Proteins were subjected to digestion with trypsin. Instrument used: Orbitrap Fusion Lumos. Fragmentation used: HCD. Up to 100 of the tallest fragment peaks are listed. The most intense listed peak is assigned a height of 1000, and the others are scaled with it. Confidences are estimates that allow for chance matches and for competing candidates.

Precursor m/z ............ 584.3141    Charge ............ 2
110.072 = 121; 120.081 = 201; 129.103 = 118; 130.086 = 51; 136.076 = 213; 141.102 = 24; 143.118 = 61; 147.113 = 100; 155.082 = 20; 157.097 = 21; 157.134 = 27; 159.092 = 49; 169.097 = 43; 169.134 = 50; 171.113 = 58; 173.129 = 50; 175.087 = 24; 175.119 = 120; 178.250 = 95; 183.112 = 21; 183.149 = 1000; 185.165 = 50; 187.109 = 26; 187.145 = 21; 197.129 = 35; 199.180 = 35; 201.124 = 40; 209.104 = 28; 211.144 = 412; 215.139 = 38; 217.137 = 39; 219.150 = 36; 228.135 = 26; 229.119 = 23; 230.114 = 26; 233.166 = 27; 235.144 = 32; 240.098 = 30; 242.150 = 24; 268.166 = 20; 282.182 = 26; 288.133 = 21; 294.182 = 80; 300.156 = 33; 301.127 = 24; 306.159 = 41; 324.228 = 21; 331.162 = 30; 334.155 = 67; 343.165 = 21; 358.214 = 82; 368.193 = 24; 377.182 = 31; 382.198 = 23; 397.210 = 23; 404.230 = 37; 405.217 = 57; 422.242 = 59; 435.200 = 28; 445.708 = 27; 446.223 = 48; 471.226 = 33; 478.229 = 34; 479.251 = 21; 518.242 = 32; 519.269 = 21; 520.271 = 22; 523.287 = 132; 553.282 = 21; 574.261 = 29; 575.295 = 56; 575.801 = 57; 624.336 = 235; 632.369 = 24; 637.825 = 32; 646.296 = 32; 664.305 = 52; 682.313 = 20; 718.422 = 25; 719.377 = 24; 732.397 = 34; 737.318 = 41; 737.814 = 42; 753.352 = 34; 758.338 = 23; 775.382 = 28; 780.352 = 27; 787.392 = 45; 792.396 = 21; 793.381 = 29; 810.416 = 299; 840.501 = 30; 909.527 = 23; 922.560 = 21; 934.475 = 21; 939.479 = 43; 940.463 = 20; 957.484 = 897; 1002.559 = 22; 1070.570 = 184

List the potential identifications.
PIFWTTQFK (99%)

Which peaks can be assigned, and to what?
147.113  y1
294.182  y2
422.242  y3
523.287  y4
624.336  y5
810.416  y6
957.484  y7
479.251  y7++
1070.570  y8
211.144  b2
358.214  b3
129.103  y1-H2O
130.086  y1-NH3
404.230  y3-H2O
405.217  y3-NH3
939.479  y7-H2O
940.463  y7-NH3
183.149  a2
575.801  precursor-NH3++
230.114  int(TQ)
288.133  int(WT)
306.159  int(FW-CO)
331.162  int(TTQ)
334.155  int(FW)
377.182  int(TQF)
435.200  int(FWT)
478.229  int(TTQF)
120.081  imm(F)
159.092  imm(W)

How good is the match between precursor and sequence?
The calculated m/z is 584.3135, so the error is +1.0 ppm.

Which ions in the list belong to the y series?
y1, y2, y3, y4, y5, y6, y7 and y8.

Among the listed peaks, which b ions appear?
b2 and b3.

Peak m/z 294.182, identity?
m/z 294.182 is identified as y2, representing the last 2 residues (FK), charge 1+.